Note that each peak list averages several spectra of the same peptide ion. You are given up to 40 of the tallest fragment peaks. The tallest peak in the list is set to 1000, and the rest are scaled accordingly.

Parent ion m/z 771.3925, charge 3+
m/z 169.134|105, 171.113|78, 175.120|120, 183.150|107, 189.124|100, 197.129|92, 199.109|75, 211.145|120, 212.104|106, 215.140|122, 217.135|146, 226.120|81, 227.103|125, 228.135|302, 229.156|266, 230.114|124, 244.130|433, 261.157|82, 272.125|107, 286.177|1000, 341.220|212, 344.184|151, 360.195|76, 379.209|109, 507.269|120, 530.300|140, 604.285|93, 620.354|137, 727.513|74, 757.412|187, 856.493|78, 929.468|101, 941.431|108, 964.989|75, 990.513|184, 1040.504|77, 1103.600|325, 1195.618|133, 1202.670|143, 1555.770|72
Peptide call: Q[Gln->pyro-Glu]SDREATIGVTDSLVHLFANR
Estimated confidence: fairly high
Lower-ranked matches: none
PTMs: cyclisation to pyroglutamate on Q1; Bonds covered: 8 of 20; Protein: 2-octaprenyl-6-methoxyphenol hydroxylase (ubiH, P25534); Position in protein: 337-357; Species: Escherichia coli; Order not fixed by the main ion series: Q1-G9, T11-L14, A19-N20
Fragment ions:
ion	m/z
y1+	175.120
y3+	360.195
y6++	379.209
y4+	507.269
y5+	620.354
y6+	757.412
y7+	856.493
b9+	941.431
b10+	1040.504
b15+	1555.770

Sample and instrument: organism=Escherichia coli. Which fragmentation method? HCD.